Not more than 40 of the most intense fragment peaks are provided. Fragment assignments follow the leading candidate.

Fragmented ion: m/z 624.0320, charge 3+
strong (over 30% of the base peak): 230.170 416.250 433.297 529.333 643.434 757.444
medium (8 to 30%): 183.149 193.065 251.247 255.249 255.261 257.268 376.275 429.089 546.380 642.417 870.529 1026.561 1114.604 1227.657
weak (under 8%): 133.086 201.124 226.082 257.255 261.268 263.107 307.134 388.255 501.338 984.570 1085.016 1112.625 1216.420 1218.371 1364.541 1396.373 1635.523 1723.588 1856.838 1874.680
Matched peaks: 376.28 (y1), 433.30 (y2), 546.38 (y3), 643.43 (y4), 416.25 (b1), 529.33 (b2), 642.42 (b3), 757.44 (b4), 870.53 (b5), 984.57 (b6), 1112.63 (b7), 1227.66 (b8), 388.26 (a1), 501.34 (a2), 230.17 (tag ion)
Candidate: (tmt)-WIIDINQDPLGK(tmt) (prob. 0.99)
Mods: a TMT 6/10/11-plex tag on the N-terminus and a TMT 6/10/11-plex tag on K12
Elemental formula: C81[13C]8H142N18[15N]2O23
Calculated mass: 1869.0766 Da
Precursor mass error: -1.3 ppm
Share of listed intensity explained: 67%
Protein match: Alpha-galactosidase (A0A3Q2CEZ1)
Position in protein: 303-314
Measured neutral mass: 1869.074 Da

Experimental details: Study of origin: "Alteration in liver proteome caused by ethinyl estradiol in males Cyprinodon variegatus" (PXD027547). The sample was prepared from Cyprinodon variegatus. The enzyme used for digestion was trypsin. Spectrometer: LTQ Orbitrap Elite.